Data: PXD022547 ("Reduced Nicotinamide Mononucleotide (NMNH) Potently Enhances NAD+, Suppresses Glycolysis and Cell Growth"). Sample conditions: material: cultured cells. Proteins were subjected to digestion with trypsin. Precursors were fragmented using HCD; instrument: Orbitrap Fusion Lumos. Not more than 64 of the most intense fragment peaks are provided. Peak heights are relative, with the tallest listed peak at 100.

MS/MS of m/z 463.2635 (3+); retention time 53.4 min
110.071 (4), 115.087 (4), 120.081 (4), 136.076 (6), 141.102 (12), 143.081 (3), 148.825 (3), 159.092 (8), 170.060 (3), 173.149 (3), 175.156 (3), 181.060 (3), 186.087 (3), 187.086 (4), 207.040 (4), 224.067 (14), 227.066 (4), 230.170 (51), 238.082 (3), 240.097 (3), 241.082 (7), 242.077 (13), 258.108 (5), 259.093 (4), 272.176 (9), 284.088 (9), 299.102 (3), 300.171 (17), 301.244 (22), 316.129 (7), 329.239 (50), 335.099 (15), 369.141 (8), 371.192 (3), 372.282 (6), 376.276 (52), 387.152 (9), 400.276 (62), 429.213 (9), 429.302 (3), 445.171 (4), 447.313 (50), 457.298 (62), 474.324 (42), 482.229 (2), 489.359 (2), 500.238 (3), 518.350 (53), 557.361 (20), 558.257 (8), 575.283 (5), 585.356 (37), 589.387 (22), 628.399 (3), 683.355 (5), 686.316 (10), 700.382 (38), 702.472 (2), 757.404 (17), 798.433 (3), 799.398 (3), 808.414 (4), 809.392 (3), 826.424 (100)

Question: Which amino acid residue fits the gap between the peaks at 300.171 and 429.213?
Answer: Between the peaks lies a gap of 129.042, matching glutamate (E), for which the residue mass is 129.043.

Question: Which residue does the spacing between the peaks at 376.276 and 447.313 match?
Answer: Gap: 71.037 | Match: alanine (A) | Residue mass: 71.037

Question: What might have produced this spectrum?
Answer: LWEEQLAAAK(tmt)
Confidence in the match: 99%

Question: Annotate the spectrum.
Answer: {"immonium W": 159.092, "intact tag": 230.170, "a2": 272.176, "b2": 300.171, "EEQ-H2O internal": 369.141, "EQL internal": 371.192, "y1": 376.276, "EEQ internal": 387.152, "b3": 429.213, "y2-H2O": 429.302, "WEE internal": 445.171, "y2": 447.313, "EEQL internal": 500.238, "y3": 518.350, "b4": 558.257, "y4": 589.387, "b5": 686.316, "y5": 702.472, "b6": 799.398}